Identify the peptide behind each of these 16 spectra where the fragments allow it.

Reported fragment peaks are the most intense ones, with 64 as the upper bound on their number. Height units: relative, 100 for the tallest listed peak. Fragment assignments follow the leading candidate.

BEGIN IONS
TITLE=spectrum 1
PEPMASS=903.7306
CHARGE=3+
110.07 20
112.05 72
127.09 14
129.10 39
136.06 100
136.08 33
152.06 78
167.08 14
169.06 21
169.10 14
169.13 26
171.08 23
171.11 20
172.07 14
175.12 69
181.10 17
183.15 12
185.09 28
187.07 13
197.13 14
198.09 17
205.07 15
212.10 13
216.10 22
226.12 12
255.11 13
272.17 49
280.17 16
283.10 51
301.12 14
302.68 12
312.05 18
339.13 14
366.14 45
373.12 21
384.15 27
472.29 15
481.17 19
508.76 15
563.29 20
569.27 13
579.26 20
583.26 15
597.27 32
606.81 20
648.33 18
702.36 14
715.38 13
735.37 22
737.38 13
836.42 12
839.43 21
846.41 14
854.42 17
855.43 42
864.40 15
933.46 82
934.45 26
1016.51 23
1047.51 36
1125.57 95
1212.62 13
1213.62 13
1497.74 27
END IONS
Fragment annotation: {"y(1)": 175.12, "y(6)": 648.33, "y(7)": 735.37, "y(8)": 836.42, "y(9)": 933.46, "b(2)": 187.07, "b(3)": 301.12, "y(10)-98": 1016.51, "y(10)-98^2": 508.76, "y(12)-98": 1212.62, "y(12)-98^2": 606.81, "y(15)-98": 1497.74, "y(21)-98^2": 1047.51, "b(2)-18": 169.06, "b(3)-18": 283.10, "b(4)-18": 384.15, "PSSTSH internal": 597.27, "immonium H": 110.07, "y(12)-98 13C": 1213.62}
Proposed peptide: EGNTDPSSTSHPTSPVT[Phospho]PTSASSLDR picked at isotope +1
Estimated probability: 0.90
Share of listed intensity explained: 31%
From protein: cAMP-dependent protein kinase (pkac-1, Q3Y3Z2)
Protein positions: 16-41

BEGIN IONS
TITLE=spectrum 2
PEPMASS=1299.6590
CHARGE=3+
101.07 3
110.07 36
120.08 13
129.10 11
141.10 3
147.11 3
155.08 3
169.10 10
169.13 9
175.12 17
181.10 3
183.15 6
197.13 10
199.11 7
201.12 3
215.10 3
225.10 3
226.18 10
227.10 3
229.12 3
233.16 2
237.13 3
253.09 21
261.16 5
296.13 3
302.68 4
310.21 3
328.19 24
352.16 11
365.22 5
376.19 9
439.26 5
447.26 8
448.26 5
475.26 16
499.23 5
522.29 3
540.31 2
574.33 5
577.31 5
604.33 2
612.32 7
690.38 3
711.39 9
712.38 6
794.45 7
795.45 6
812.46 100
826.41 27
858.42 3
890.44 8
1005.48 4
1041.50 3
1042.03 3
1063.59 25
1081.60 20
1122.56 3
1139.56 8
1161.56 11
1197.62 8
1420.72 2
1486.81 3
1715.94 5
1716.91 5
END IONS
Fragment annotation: {"y(1)": 175.12, "y(8)": 812.46, "y(11)": 1161.56, "y(16)": 1716.91, "y(20)^2": 1042.03, "b(2)": 215.10, "b(3)": 328.19, "b(4)": 475.26, "b(5)": 574.33, "b(6)": 711.39, "b(7)": 826.41, "b(10)": 1139.56, "b(13)": 1420.72, "b(16)^2": 858.42, "b(20)^2": 1041.50, "y(8)-18": 794.45, "y(8)-17": 795.45, "y(9)-98^2": 448.26, "y(11)-98": 1063.59, "y(17)-98": 1715.94, "a(4)": 447.26, "PA-28 internal": 141.10, "PA internal": 169.10, "PV-28 internal": 169.13, "PT-18 internal": 181.10, "PV internal": 197.13, "PT internal": 199.11, "IS internal": 201.12, "SH internal": 225.10, "EP internal": 227.10, "DL internal": 229.12, "LF-28 internal": 233.16, "VH internal": 237.13, "HD internal": 253.09, "LF internal": 261.16, "PVI internal": 310.21, "VHD internal": 352.16, "PAPV internal": 365.22, "DLF internal": 376.19, "PVIE internal": 439.26, "PVIET internal": 540.31, "PAISHA internal": 577.31, "immonium H": 110.07, "immonium F": 120.08}
Proposed peptide: VDLFVHDPSEPAISHAPTPAPVIETIPAT[Phospho]PPASSVVR picked at isotope +2
Estimated probability: 0.70
Other possibilities: VDLFVHDPSEPAISHAPTPAPVIET[Phospho]IPATPPASSVVR picked at isotope +2 0.15
From protein: Mitochondrial ribosomal protein subunit S4 (NCU10311, A7UXE7)
Protein positions: 578-614

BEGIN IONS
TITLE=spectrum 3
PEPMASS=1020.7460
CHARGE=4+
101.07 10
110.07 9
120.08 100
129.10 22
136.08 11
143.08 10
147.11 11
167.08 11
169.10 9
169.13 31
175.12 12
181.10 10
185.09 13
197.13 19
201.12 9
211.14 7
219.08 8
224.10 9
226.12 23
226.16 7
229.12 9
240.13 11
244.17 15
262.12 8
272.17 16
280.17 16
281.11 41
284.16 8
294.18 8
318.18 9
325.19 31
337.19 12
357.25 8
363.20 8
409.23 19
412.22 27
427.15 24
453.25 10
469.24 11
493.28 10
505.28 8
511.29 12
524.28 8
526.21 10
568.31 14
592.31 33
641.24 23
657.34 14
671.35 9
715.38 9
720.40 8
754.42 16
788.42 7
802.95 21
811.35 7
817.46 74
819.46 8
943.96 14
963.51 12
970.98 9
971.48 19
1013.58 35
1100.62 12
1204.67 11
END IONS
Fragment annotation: {"y(1)": 147.11, "y(2)": 294.18, "y(4)": 493.28, "y(7)": 817.46, "y(7)^2": 409.23, "y(9)": 1013.58, "y(10)": 1100.62, "y(15)^2": 754.42, "y(16)^2": 802.95, "y(1)-18": 129.10, "PAA internal": 240.13, "SPV internal": 284.16, "PVQ internal": 325.19, "PPAA internal": 337.19, "PPPA internal": 363.20, "PSLN internal": 412.22, "PQVQ internal": 453.25, "PPPAAA internal": 505.28, "PSLNV internal": 511.29, "PQVQA internal": 524.28, "PQVQAF internal": 671.35, "immonium Q": 101.07, "immonium F": 120.08}
Proposed peptide: S[Phospho]M[Oxidation]SGQSFDDVFGPSLNVPVQSPTPPPAAASPVPQVQAFK picked at isotope +2
Estimated probability: 0.20
Other possibilities: SM[Oxidation]SGQS[Phospho]FDDVFGPSLNVPVQSPTPPPAAASPVPQVQAFK picked at isotope +2 0.10; SM[Oxidation]S[Phospho]GQSFDDVFGPSLNVPVQSPTPPPAAASPVPQVQAFK picked at isotope +2 0.10; SM[Oxidation]SGQSFDDVFGPSLNVPVQS[Phospho]PTPPPAAASPVPQVQAFK picked at isotope +2 0.10

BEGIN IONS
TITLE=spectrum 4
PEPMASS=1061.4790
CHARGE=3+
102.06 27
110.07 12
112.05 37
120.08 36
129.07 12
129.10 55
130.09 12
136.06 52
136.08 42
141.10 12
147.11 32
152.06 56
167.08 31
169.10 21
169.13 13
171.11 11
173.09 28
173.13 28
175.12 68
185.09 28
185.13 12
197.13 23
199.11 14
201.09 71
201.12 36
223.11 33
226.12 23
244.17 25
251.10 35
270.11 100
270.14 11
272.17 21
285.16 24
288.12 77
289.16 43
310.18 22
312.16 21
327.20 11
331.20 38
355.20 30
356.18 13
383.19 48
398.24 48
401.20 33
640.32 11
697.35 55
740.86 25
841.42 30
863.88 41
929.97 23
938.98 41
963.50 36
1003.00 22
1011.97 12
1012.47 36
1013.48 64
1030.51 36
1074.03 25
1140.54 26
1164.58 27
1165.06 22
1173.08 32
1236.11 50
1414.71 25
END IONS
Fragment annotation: {"y(1)": 175.12, "y(3)": 289.16, "y(12)": 1140.54, "y(14)^2": 697.35, "y(15)^2": 740.86, "y(19)^2": 938.98, "b(2)": 201.09, "b(3)": 288.12, "b(4)": 401.20, "y(19)-18^2": 929.97, "y(20)-18^2": 1013.48, "y(22)-98^2": 1030.51, "y(23)-98^2": 1074.03, "y(25)-98^2": 1173.08, "b(3)-18": 270.11, "b(4)-18": 383.19, "b(7)-98": 640.32, "a(2)": 173.09, "SP-18 internal": 167.08, "PV-28 internal": 169.13, "LG internal": 171.11, "SL-28 internal": 173.13, "SP internal": 185.09, "PV internal": 197.13, "PT internal": 199.11, "SL internal": 201.12, "SY-28 internal": 223.11, "SY internal": 251.10, "immonium E": 102.06, "immonium Y": 136.08}
Proposed peptide: AESLLGS[Phospho]PTSGGS[Phospho]PVSLSPRPSSSVSGSYGGR picked at isotope +2
Estimated probability: 0.85
Share of listed intensity explained: 55%
From protein: prephenate dehydratase (NCU00409, U9W8M3)
Protein positions: 251-282

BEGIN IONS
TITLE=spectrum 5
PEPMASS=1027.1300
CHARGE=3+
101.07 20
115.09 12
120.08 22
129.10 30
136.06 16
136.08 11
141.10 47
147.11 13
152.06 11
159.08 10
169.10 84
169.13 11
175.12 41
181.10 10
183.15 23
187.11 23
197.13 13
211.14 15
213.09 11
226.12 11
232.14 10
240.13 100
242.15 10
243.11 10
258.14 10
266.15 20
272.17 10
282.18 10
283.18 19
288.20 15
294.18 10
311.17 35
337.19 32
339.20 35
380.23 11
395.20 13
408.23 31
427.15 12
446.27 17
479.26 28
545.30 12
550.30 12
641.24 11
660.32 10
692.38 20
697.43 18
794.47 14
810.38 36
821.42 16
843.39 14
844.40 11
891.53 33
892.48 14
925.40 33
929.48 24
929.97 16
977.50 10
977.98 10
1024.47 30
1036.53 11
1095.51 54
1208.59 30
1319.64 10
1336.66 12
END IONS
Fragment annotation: {"y(1)": 175.12, "y(2)": 232.14, "y(3)": 395.20, "y(7)": 810.38, "y(8)": 925.40, "y(9)": 1024.47, "y(10)": 1095.51, "y(11)": 1208.59, "y(12)": 1336.66, "b(2)": 243.11, "y(12)-17^2": 660.32, "b(8)-17": 843.39, "a(1)": 101.07, "PLQ internal": 339.20, "immonium Y": 136.08}
Proposed peptide: QNSTATKEPS[Phospho]VAGT[Phospho]PLQIAVDSAQEYGR picked at isotope +1
Estimated probability: 0.30
Other possibilities: QNS[Phospho]TATKEPSVAGT[Phospho]PLQIAVDSAQEYGR picked at isotope +1 0.20; QNST[Phospho]ATKEPSVAGT[Phospho]PLQIAVDSAQEYGR picked at isotope +1 0.10; QN[Deamidated]S[Phospho]TATKEPSVAGT[Phospho]PLQIAVDSAQEYGR 0.05

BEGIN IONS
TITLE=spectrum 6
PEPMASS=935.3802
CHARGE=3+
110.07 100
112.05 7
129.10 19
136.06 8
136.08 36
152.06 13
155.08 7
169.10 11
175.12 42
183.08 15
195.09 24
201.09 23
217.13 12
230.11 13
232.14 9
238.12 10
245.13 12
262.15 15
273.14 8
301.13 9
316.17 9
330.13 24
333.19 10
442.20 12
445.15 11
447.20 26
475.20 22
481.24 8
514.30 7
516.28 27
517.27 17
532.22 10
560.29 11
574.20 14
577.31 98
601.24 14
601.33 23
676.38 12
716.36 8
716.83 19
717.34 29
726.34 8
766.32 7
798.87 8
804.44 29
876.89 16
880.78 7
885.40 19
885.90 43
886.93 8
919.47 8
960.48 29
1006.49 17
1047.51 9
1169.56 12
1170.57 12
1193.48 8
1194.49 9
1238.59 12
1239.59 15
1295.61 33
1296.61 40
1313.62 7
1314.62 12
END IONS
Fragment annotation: {"y(1)": 175.12, "y(4)": 514.30, "y(5)": 601.33, "y(6)": 716.36, "y(8)": 960.48, "y(9)": 1047.51, "b(2)": 230.11, "b(4)-98": 442.20, "immonium Y": 136.08}
Proposed peptide: TQT[Phospho]EATSDS[Phospho]YPGTADASPFDSPLER picked at isotope +1
Estimated probability: 0.10
Other possibilities: TQTEATSDS[Phospho]YPGT[Phospho]ADASPFDSPLER picked at isotope +1 0.10; TQTEATS[Phospho]DS[Phospho]YPGTADASPFDSPLER picked at isotope +1 0.10; TQTEAT[Phospho]SDS[Phospho]YPGTADASPFDSPLER picked at isotope +1 0.05

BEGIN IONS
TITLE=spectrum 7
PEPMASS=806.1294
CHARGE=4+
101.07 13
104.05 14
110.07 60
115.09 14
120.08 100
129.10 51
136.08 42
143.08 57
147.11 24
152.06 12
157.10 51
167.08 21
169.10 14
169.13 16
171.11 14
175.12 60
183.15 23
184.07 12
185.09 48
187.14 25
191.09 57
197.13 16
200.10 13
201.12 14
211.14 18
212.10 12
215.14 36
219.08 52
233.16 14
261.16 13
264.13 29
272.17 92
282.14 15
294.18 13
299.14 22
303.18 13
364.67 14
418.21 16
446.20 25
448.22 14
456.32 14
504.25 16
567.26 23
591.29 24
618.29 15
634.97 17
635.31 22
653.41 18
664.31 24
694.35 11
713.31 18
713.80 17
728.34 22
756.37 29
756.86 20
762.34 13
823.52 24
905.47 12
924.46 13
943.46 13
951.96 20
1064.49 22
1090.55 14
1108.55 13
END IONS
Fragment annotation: {"y(1)": 175.12, "y(6)": 504.25, "y(7)": 591.29, "y(8)": 728.34, "y(8)^2": 364.67, "y(10)": 924.46, "y(12)": 1108.55, "b(2)": 219.08, "y(12)-18": 1090.55, "y(21)-98^2": 951.96, "a(2)": 191.09, "PSP-18 internal": 264.13, "PSP internal": 282.14, "PSN internal": 299.14, "PSNF internal": 446.20, "immonium M": 104.05, "immonium H": 110.07, "immonium F": 120.08}
Proposed peptide: SMLDPSNFILTPNGTGGNKS[Phospho]PSPVHSGGGSAR picked at isotope +2
Estimated probability: 0.45
Other possibilities: SMLDPSNFILTPNGT[Phospho]GGNKSPSPVHSGGGSAR picked at isotope +2 0.20; SMLDPSNFILT[Phospho]PNGTGGNKSPSPVHSGGGSAR picked at isotope +2 0.10; SMLDPSNFILTPNGTGGNKSPS[Phospho]PVHSGGGSAR picked at isotope +2 0.05

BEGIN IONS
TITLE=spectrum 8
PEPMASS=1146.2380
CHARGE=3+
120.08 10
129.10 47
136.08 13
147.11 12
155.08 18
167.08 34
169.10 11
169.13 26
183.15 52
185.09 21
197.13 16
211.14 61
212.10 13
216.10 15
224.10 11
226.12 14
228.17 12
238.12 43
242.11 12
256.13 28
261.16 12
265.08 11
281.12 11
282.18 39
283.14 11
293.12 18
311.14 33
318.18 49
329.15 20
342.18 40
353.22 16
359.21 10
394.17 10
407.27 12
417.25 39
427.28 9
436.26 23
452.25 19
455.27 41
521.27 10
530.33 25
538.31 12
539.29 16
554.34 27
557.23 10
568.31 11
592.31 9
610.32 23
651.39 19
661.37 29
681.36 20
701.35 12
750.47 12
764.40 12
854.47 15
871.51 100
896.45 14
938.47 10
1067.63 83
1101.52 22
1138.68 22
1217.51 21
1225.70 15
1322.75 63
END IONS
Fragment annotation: {"y(1)": 147.11, "y(2)": 261.16, "y(3)": 318.18, "y(4)": 417.25, "y(5)": 530.33, "y(6)": 661.37, "y(8)": 871.51, "y(8)^2": 436.26, "y(10)": 1067.63, "y(11)": 1138.68, "y(12)": 1225.70, "y(13)": 1322.75, "b(2)": 228.17, "b(11)": 1217.51, "y(1)-18": 129.10, "b(2)-17": 211.14, "b(7)-98": 701.35, "PG internal": 155.08, "PS-18 internal": 167.08, "AP internal": 169.10, "PV-28 internal": 169.13, "PS internal": 185.09, "PV internal": 197.13, "NP internal": 212.10, "TN internal": 216.10, "PGS-18 internal": 224.10, "PSA-18 internal": 238.12, "PGS internal": 242.11, "PSA internal": 256.13, "PLA internal": 282.18, "PGSS internal": 329.15, "PIM internal": 342.18, "PLAA internal": 353.22, "PVPI internal": 407.27, "PSAPV internal": 452.25, "PIML internal": 455.27, "PVPIM internal": 538.31, "PGSSPL internal": 539.29, "PIMLV internal": 554.34, "PLAATN internal": 568.31, "PVPIML internal": 651.39, "immonium Y": 136.08}
Proposed peptide: VKESTSS[Phospho]PSAYPGSSPLAATNPSAPVPIMLVGNK picked at isotope +2
Estimated probability: 0.45
Other possibilities: VKES[Phospho]TSSPSAYPGSSPLAATNPSAPVPIMLVGNK picked at isotope +2 0.15; VKESTS[Phospho]SPSAYPGSSPLAATNPSAPVPIMLVGNK picked at isotope +2 0.10; VKESTSSPS[Phospho]AYPGSSPLAATNPSAPVPIMLVGNK picked at isotope +2 0.05

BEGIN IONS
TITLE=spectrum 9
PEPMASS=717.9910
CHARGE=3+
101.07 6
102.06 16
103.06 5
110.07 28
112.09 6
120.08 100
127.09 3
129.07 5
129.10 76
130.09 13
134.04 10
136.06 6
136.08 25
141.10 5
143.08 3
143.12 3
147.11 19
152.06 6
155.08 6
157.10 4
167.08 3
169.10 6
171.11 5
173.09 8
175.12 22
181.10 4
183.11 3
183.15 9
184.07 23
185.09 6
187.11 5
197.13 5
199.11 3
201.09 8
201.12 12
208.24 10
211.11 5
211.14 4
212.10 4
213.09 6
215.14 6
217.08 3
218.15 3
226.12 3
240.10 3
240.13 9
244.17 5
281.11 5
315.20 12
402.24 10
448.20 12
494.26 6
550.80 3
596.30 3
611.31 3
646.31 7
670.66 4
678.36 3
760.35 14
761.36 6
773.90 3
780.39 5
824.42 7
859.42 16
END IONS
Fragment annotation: {"y(1)": 147.11, "y(2)": 218.15, "y(3)": 315.20, "y(4)": 402.24, "y(6)": 646.31, "y(7)": 760.35, "y(8)": 859.42, "y(9)^2": 494.26, "y(10)^2": 550.80, "y(1)-18": 129.10, "y(1)-17": 130.09, "y(2)-17": 201.12, "immonium E": 102.06, "immonium H": 110.07}
Proposed peptide: TS[Phospho]GEHSKEDIKVNEDSPAK picked at isotope +1
Estimated probability: 0.45
Other possibilities: T[Phospho]SGEHSKEDIKVNEDSPAK picked at isotope +1 0.30; TSGEHS[Phospho]KEDIKVNEDSPAK picked at isotope +1 0.20
From protein: Glucan synthesis regulatory protein (cot-2, P38678)
Protein positions: 474-492

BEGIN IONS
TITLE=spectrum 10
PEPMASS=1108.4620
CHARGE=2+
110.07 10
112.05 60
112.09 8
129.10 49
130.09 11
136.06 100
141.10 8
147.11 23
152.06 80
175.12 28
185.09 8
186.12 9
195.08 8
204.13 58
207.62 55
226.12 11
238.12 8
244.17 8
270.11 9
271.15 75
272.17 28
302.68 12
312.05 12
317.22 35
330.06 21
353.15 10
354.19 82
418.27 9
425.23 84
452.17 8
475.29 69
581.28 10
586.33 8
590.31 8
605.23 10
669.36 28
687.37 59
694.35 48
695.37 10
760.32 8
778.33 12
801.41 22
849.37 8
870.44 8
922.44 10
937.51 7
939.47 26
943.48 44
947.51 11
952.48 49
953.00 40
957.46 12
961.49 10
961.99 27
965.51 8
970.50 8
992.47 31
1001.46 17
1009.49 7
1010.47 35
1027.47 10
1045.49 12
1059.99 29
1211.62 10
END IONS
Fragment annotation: {"y(1)": 147.11, "y(2)": 204.13, "y(3)": 317.22, "y(4)": 418.27, "y(5)": 475.29, "y(6)": 590.31, "y(7)": 687.37, "y(8)": 801.41, "b(2)": 271.15, "b(3)": 452.17, "y(1)-18": 129.10, "y(1)-17": 130.09, "y(2)-18": 186.12, "y(7)-18": 669.36, "y(9)-98": 870.44, "y(10)-98": 957.46, "b(3)-98": 354.19, "b(4)-98": 425.23, "b(7)-98": 778.33, "b(8)-98": 849.37, "PDG internal": 270.11, "immonium R-17": 112.09}
Proposed peptide: RNT[Phospho]ASS[Phospho]VATLSS[Phospho]NPDGTLGK
Estimated probability: 0.20
Other possibilities: RNT[Phospho]ASS[Phospho]VAT[Phospho]LSSNPDGTLGK 0.20; RNT[Phospho]AS[Phospho]SVAT[Phospho]LSSNPDGTLGK 0.10; RNT[Phospho]AS[Phospho]SVATLSS[Phospho]NPDGTLGK 0.10

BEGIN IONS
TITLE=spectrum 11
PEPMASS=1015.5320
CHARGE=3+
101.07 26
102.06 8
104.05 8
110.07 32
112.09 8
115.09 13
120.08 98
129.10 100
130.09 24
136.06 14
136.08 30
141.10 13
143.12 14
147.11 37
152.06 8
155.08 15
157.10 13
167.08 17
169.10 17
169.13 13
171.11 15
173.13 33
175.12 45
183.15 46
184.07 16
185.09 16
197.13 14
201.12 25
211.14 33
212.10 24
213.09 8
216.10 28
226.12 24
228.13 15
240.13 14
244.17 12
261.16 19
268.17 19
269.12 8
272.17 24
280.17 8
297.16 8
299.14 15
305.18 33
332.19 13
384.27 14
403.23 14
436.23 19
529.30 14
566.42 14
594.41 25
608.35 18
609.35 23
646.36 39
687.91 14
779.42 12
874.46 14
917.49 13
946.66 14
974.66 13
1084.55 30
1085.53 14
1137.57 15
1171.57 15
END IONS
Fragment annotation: {"y(1)": 147.11, "y(3)": 305.18, "y(4)": 436.23, "y(6)": 646.36, "b(3)": 384.27, "b(5)": 594.41, "b(9)": 974.66, "b(13)^2": 687.91, "y(1)-18": 129.10, "y(1)-17": 130.09, "y(2)-17": 201.12, "y(11)-98": 1084.55, "y(12)-98": 1171.57, "b(2)-17": 211.14, "a(5)": 566.42, "a(9)": 946.66, "PLG internal": 268.17, "SPN internal": 299.14, "immonium Q": 101.07, "immonium M": 104.05, "immonium R-17": 112.09}
Proposed peptide: VKRPIPLGIQTNGINTASPNSAS[Phospho]PLMSAK picked at isotope +2
Estimated probability: 0.55
Other possibilities: VKRPIPLGIQTNGINTAS[Phospho]PNSASPLMSAK picked at isotope +2 0.20; VKRPIPLGIQTNGINTASPNS[Phospho]ASPLMSAK picked at isotope +2 0.10
From protein: Spt20-like SEP domain-containing protein (NCU03550, Q7RW25)
Protein positions: 27-55

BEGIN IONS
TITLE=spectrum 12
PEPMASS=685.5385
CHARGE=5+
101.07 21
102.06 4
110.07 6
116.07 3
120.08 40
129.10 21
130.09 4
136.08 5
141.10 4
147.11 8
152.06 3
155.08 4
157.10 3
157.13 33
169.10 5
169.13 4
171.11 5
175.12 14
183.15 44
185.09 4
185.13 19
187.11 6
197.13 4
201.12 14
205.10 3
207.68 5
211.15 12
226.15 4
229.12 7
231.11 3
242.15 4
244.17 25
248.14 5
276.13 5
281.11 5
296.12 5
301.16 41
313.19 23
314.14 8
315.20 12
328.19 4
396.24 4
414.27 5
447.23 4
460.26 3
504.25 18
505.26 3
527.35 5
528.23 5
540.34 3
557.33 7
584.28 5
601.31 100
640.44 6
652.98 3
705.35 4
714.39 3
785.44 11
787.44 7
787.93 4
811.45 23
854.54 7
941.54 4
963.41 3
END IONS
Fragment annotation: {"y(1)": 175.12, "y(4)": 447.23, "y(5)": 504.25, "y(6)": 601.31, "y(6)^2": 301.16, "y(7)": 714.39, "y(8)": 811.45, "b(2)": 185.13, "b(3)": 313.19, "b(4)": 460.26, "y(6)-17": 584.28, "a(2)": 157.13, "PA-28 internal": 141.10, "PG internal": 155.08, "PA internal": 169.10, "VP-28 internal": 169.13, "PI-28 internal": 183.15, "SV internal": 187.11, "VP internal": 197.13, "FG internal": 205.10, "PI internal": 211.15, "IQ internal": 242.15, "QF-28 internal": 248.14, "QF internal": 276.13, "immonium Q": 101.07, "immonium E": 102.06, "immonium H": 110.07, "immonium F": 120.08}
Proposed peptide: AIQFGFDES[Phospho]PAITHSTPHAAGSVPIPIPGSNAR picked at isotope +1
Estimated probability: 0.35
Other possibilities: AIQFGFDESPAITHSTPHAAGS[Phospho]VPIPIPGSNAR picked at isotope +1 0.20; AIQFGFDESPAITHST[Phospho]PHAAGSVPIPIPGSNAR picked at isotope +1 0.20; AIQFGFDESPAITHS[Phospho]TPHAAGSVPIPIPGSNAR picked at isotope +1 0.10
From protein: MIF4G domain-containing protein (NCU07868, U9WGE0)
Protein positions: 116-148

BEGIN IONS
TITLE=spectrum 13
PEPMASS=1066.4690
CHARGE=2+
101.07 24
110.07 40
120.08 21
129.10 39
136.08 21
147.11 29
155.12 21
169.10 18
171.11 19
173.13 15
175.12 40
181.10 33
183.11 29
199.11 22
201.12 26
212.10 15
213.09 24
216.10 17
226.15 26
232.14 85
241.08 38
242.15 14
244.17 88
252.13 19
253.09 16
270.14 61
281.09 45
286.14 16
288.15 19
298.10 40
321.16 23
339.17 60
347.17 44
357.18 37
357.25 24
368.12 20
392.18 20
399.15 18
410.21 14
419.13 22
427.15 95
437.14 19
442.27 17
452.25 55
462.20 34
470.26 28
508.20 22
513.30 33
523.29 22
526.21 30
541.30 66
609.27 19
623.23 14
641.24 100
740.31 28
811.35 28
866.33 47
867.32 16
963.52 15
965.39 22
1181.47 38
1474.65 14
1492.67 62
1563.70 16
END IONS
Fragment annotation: {"y(1)": 175.12, "y(2)": 232.14, "y(3)": 347.17, "y(4)": 462.20, "y(8)": 866.33, "y(9)": 965.39, "y(11)": 1181.47, "y(14)": 1492.67, "y(15)": 1563.70, "b(2)": 201.12, "b(3)": 288.15, "y(14)-18": 1474.65, "b(2)-18": 183.11, "b(3)-18": 270.14, "b(4)-98": 357.18, "b(4)-18": 437.14, "b(5)-98": 470.26, "b(6)-98": 541.30, "a(2)": 173.13, "EVG internal": 286.14, "ISS[Phospho] internal": 368.12}
Proposed peptide: SISS[Phospho]LAPTISEVGTMDDDGR picked at isotope +1
Estimated probability: 0.35
Other possibilities: SIS[Phospho]SLAPTISEVGTMDDDGR picked at isotope +1 0.30; S[Phospho]ISSLAPTISEVGTMDDDGR picked at isotope +1 0.30
From protein: Peroxisomal membrane protein (pex3, Q7SBJ5)
Protein positions: 105-124

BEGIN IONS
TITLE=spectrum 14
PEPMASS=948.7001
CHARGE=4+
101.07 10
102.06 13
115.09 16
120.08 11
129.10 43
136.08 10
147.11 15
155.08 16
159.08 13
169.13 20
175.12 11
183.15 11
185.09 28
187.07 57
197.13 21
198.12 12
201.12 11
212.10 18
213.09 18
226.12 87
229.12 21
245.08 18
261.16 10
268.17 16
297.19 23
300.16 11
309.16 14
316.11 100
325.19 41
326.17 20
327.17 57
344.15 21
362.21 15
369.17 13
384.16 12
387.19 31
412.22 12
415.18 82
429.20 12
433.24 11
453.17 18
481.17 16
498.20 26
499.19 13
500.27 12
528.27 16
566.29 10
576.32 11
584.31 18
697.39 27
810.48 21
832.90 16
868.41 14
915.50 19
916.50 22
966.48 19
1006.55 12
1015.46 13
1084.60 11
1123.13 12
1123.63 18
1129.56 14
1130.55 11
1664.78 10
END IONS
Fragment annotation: -
Proposed peptide: unassigned

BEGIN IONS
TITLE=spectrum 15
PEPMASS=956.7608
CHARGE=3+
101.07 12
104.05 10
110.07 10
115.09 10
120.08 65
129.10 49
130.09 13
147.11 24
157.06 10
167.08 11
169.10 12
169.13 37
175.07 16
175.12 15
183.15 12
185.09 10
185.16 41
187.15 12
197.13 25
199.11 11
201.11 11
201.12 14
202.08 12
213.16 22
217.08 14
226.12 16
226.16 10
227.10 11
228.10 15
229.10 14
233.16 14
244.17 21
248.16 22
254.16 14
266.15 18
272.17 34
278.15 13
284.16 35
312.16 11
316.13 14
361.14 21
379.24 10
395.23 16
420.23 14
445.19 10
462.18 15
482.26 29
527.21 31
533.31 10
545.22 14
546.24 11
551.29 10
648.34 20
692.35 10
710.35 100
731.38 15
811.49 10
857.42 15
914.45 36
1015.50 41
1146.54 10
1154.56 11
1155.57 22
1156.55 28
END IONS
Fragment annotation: {"y(1)": 147.11, "y(2)": 248.16, "y(3)": 395.23, "y(4)": 482.26, "y(6)": 710.35, "y(7)": 857.42, "y(8)": 914.45, "y(9)": 1015.50, "b(2)": 175.07, "b(4)": 361.14, "b(5)": 462.18, "y(1)-18": 129.10, "y(1)-17": 130.09, "y(6)-18": 692.35, "y(21)-98^2": 1154.56, "b(2)-18": 157.06, "b(3)-18": 228.10, "b(6)-18": 545.22, "PMS internal": 316.13, "PPPQ internal": 420.23, "PPPQL internal": 533.31, "PPQLD internal": 551.29, "immonium Q": 101.07, "immonium M": 104.05, "immonium F": 120.08}
Proposed peptide: SSADTTPPPQLDTLS[Phospho]NM[Oxidation]TGFPMSFTK picked at isotope +1
Estimated probability: 0.45
Other possibilities: SSADTT[Phospho]PPPQLDTLSNM[Oxidation]TGFPMSFTK picked at isotope +1 0.25; SSADTTPPPQLDT[Phospho]LSNM[Oxidation]TGFPMSFTK picked at isotope +1 0.15
From protein: C2H2-type domain-containing protein (NCU00073, Q7RX77)
Protein positions: 273-298

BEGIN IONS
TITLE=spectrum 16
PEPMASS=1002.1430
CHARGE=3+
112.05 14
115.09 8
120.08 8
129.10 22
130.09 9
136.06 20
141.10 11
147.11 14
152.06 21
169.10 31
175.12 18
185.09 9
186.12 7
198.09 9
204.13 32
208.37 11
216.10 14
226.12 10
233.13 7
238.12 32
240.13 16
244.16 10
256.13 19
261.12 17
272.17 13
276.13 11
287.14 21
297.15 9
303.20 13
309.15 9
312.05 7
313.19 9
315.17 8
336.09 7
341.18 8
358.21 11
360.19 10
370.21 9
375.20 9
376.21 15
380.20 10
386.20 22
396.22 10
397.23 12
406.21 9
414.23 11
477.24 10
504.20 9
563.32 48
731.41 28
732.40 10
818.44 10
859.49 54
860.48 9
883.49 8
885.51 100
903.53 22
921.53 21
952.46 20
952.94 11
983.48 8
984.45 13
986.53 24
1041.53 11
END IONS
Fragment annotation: {"y(1)": 147.11, "y(2)": 204.13, "y(3)": 303.20, "y(5)": 563.32, "y(7)": 731.41, "y(8)": 818.44, "y(10)": 986.53, "b(3)": 216.10, "b(4)": 287.14, "b(5)": 386.20, "y(1)-18": 129.10, "y(1)-17": 130.09, "y(2)-18": 186.12, "b(3)-18": 198.09, "a(5)": 358.21, "SPA-18 internal": 238.12, "APA internal": 240.13, "SPA internal": 256.13, "SGAV internal": 315.17, "S[Phospho]PA internal": 336.09}
Proposed peptide: ASGAVVGSGTNSPAPASPAAAES[Phospho]PASPAPYVGK picked at isotope +1
Estimated probability: 0.60
Other possibilities: ASGAVVGSGTNS[Phospho]PAPASPAAAESPASPAPYVGK picked at isotope +1 0.10; ASGAVVGSGTNSPAPAS[Phospho]PAAAESPASPAPYVGK picked at isotope +1 0.10
From protein: Pre-mRNA-processing ATP-dependent RNA helicase prp-5 (prp-5, Q7SH33)
Protein positions: 221-253

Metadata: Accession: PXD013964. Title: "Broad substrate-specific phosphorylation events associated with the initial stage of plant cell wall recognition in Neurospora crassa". Sampled organism(s): Neurospora crassa. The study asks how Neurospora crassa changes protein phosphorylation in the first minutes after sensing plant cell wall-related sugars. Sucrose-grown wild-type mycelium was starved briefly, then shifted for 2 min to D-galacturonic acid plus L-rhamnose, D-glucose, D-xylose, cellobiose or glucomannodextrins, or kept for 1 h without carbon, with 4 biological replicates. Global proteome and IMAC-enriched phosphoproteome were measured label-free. Enzyme: trypsin. The experiment used Q Exactive as its mass spectrometer.